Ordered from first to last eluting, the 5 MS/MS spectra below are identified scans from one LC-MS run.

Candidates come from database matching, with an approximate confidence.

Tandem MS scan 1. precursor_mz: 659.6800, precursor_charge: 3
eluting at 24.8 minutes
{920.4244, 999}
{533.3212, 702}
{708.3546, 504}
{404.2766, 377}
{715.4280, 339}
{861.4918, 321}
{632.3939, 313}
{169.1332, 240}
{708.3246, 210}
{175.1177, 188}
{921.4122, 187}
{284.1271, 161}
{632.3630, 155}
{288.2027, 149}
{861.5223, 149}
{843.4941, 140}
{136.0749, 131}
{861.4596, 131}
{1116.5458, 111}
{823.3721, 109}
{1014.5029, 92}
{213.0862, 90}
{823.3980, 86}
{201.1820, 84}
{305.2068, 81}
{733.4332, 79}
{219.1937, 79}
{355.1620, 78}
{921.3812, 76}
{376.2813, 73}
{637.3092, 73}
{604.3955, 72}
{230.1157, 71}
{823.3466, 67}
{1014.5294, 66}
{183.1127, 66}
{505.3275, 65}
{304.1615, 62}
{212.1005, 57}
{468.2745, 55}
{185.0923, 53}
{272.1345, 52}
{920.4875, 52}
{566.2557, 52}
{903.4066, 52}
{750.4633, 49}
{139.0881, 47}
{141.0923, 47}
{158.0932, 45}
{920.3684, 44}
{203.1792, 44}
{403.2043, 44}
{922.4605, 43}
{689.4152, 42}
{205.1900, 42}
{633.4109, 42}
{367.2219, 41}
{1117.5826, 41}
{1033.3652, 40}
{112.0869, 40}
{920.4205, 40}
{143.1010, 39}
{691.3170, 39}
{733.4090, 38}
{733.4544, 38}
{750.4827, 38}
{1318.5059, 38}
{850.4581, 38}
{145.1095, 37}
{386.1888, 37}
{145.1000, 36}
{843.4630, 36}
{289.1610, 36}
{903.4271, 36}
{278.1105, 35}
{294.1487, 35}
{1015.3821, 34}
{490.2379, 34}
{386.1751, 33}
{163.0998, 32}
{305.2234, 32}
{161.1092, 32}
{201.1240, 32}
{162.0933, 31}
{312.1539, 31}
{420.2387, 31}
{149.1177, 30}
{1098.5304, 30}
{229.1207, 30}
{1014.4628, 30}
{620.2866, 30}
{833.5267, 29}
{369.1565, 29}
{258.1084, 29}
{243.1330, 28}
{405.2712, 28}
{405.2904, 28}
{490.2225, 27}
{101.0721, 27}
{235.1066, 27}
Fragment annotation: 175.1177 y1+ +R | 289.1610 y2+ +N | 403.2043 y3+ +N | 637.3092 y5+ +AY | 708.3546 y6+ +A | 823.3721 y7+ +D | 920.4205 y8+ +P | 1116.5458 y10+ +PV | 404.2766 b1+ +[iTRAQ8plex]-V | 533.3212 b2+ +E | 632.3939 b3+ +V | 733.4332 b4+ +T | 861.4918 b5+ +Q | 158.0932 y1-NH3+ | 272.1345 y2-NH3+ | 386.1751 y3-NH3+ | 620.2866 y5-NH3+ | 691.3170 y6-NH3+ | 903.4066 y8-NH3+ | 1098.5304 y10-H2O+ | 715.4280 b4-H2O+ | 843.4941 b5-H2O+ | 376.2813 a1+ | 505.3275 a2+ | 604.3955 a3+ | 183.1127 internal VT-H2O | 185.0923 internal PD-CO | 201.1240 internal VT | 213.0862 internal PD | 235.1066 internal AY | 258.1084 internal DAA | 278.1105 internal YN | 312.1539 internal VPD | 355.1620 internal PDAA | 101.0721 immonium Q | 112.0869 immonium R-NH3 | 136.0749 immonium Y
Shortlist:
#1 [iTRAQ8plex]-VEVTQPVPDAAYNNR (99%)

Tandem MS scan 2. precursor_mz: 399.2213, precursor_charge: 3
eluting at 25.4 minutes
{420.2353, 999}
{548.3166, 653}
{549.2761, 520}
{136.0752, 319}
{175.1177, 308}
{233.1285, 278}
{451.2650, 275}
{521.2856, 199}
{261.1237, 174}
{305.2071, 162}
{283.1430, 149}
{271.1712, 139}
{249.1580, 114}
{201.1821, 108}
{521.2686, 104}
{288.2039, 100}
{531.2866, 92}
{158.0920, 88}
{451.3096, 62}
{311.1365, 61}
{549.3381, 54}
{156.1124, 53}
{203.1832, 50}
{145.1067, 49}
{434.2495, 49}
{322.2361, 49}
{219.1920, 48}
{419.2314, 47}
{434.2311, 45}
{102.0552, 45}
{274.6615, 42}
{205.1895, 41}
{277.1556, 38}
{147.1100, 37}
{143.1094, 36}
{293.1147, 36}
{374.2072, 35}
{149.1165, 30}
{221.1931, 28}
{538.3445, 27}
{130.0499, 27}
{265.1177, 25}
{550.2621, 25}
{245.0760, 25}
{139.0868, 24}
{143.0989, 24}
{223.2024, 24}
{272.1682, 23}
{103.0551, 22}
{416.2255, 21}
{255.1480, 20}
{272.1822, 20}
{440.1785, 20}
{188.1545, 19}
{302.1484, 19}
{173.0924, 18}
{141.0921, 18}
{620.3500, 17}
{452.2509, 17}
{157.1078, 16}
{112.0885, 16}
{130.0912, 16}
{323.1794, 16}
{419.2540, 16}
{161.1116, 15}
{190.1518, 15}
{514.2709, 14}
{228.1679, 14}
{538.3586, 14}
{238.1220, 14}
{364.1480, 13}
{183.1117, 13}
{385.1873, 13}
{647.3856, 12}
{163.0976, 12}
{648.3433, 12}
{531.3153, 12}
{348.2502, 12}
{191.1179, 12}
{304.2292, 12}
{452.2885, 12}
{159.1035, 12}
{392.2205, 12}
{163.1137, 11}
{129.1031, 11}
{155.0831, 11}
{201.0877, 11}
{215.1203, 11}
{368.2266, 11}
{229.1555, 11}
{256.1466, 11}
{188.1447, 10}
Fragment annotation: 175.1177 y1+ +R | 288.2039 y2+ +L | 451.2650 y3+ +Y | 548.3166 y4+ +P | 274.6615 y4++ | 647.3856 y5+ +V | 420.2353 b1+ +[iTRAQ8plex]-D | 549.2761 b2+ +E | 648.3433 b3+ +V | 157.1078 y1-H2O+ | 158.0920 y1-NH3+ | 271.1712 y2-NH3+ | 434.2311 y3-NH3+ | 531.2866 y4-NH3+ | 521.2856 a2+ | 620.3500 a3+ | 233.1285 internal PY-CO | 249.1580 internal YL-CO | 261.1237 internal PY | 277.1556 internal YL | 374.2072 internal PYL | 102.0552 immonium E | 136.0752 immonium Y
Shortlist:
#1 [iTRAQ8plex]-DEVPYLR (99%)

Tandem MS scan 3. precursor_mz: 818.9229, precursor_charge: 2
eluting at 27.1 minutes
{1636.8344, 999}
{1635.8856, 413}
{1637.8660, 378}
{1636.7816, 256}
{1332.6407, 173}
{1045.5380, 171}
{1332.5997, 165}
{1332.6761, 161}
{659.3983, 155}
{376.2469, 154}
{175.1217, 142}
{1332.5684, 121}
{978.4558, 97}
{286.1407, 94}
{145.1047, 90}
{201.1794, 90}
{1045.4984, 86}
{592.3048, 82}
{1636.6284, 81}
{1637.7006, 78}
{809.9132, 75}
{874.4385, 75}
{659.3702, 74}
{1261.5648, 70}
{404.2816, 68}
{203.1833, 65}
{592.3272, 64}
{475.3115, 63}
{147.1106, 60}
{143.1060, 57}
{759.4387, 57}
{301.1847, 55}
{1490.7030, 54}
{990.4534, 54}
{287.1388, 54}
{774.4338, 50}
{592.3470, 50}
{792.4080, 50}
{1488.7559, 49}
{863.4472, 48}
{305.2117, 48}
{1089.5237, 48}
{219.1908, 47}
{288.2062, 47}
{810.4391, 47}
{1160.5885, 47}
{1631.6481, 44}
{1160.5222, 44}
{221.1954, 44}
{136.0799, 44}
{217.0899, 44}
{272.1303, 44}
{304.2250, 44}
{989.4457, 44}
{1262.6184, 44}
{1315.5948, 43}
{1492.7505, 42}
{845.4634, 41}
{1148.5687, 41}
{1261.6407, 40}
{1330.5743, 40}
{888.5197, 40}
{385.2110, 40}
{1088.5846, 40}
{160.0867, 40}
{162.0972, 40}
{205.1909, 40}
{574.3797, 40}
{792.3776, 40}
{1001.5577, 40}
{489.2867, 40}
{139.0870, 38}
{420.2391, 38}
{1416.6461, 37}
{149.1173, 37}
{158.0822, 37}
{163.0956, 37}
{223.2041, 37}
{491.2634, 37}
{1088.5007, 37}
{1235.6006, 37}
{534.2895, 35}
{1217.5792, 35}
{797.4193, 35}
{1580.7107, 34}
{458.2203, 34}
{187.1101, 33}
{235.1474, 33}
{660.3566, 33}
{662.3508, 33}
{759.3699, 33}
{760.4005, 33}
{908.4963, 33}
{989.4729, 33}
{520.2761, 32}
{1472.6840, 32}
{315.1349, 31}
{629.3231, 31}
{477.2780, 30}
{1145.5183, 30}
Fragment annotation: 175.1217 y1+ +R | 489.2867 y4+ +SLN | 845.4634 y8+ | 1045.5380 y10+ +AE | 376.2469 b1+ +[iTRAQ8plex]-A | 592.3272 b3+ +TD | 792.4080 b5+ +AE | 863.4472 b6+ +A | 978.4558 b7+ +D | 1148.5687 b9+ +VA | 1235.6006 b10+ +S | 272.1303 y2-NH3+ | 1217.5792 b10-H2O+ | 809.9132 precursor-H2O++ | 305.2117 cleaved tag
Shortlist:
#1 [iTRAQ8plex]-ATDAEADVASLNR (90%)

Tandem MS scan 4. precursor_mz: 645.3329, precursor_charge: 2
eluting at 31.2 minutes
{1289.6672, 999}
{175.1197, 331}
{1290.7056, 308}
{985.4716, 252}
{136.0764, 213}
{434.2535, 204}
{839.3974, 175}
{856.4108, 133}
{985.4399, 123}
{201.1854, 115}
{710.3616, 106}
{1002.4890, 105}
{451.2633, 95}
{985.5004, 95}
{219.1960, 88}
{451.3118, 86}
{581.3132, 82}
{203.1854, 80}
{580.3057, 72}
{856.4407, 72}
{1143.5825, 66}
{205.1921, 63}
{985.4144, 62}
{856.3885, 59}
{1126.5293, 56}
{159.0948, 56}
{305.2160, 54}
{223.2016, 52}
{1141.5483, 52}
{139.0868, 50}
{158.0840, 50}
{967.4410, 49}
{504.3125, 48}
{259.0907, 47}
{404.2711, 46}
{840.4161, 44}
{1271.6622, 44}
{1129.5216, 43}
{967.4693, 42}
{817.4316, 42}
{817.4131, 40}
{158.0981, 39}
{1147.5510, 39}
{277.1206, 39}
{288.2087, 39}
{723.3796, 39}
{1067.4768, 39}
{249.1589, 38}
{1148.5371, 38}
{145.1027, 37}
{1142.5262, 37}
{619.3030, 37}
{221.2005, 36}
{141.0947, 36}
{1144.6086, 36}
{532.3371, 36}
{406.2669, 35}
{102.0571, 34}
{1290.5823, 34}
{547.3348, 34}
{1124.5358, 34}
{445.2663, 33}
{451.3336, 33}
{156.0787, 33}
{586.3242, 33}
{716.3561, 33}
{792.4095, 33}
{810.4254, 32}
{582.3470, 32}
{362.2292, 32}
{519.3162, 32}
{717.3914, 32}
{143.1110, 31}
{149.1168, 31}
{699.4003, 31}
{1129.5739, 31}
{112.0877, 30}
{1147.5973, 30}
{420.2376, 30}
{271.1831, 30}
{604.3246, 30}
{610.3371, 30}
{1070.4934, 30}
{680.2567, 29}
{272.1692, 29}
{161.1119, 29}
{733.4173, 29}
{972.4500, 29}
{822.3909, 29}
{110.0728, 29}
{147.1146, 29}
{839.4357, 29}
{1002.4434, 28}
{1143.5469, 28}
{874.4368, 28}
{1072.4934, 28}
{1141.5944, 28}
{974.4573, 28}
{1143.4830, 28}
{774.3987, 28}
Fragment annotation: 175.1197 y1+ +R | 288.2087 y2+ +I | 451.2633 y3+ +Y | 580.3057 y4+ +E | 856.4108 y6+ +FE | 434.2535 b1+ +[iTRAQ8plex]-E | 581.3132 b2+ +F | 710.3616 b3+ +E | 839.3974 b4+ +E | 1002.4890 b5+ +Y | 406.2669 a1+ | 1289.6672 precursor+ | 112.0877 immonium R-NH3 | 136.0764 immonium Y
Shortlist:
#1 [iTRAQ8plex]-EFEEYIR (99%)

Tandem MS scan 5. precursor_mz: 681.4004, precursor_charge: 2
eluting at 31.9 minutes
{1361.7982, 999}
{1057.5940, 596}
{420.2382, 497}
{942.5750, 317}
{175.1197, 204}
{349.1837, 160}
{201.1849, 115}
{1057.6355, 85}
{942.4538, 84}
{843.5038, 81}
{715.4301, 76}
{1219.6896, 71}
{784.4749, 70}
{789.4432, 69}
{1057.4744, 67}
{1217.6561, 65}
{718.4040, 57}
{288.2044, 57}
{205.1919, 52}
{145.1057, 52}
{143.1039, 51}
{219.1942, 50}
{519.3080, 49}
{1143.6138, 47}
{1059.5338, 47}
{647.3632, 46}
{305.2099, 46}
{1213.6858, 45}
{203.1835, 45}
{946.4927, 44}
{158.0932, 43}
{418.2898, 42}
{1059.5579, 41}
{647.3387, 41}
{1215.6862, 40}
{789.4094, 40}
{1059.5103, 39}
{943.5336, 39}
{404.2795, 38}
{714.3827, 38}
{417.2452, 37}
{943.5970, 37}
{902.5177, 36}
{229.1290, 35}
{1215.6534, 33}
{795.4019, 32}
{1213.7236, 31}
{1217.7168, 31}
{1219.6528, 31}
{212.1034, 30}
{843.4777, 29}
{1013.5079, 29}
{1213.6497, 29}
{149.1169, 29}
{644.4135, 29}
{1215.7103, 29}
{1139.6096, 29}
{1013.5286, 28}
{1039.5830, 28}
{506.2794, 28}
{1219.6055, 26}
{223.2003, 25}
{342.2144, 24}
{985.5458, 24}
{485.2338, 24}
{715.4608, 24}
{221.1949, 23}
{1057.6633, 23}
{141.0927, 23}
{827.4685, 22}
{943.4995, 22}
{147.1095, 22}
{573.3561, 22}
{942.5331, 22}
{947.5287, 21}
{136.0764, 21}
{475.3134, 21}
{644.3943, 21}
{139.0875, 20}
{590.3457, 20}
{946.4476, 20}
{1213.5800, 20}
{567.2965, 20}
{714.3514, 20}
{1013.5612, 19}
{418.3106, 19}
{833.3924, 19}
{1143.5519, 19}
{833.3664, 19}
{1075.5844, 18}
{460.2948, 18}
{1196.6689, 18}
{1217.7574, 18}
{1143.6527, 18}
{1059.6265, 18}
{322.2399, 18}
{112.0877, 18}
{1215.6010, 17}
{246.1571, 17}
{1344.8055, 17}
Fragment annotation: 175.1197 y1+ +R | 246.1571 y2+ +A | 460.2948 y4+ +TL | 644.4135 y6+ +AL | 843.5038 y8+ +QA | 942.5750 y9+ +V | 420.2382 b1+ +[iTRAQ8plex]-D | 519.3080 b2+ +V | 647.3632 b3+ +Q | 718.4040 b4+ +A | 789.4432 b5+ +A | 902.5177 b6+ +L | 158.0932 y1-NH3+ | 229.1290 y2-NH3+ | 342.2144 y3-NH3+ | 985.5458 b7-H2O+ | 1361.7982 precursor+ | 112.0877 immonium R-NH3
Shortlist:
#1 [iTRAQ8plex]-DVQAALTLAR (99%)

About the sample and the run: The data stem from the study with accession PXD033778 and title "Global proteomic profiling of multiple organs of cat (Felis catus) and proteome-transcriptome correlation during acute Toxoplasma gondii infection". Organism(s): Felis catus. Sample conditions: time: 7 days post-infection. Digestion protease: trypsin. Measured on TripleTOF 5600.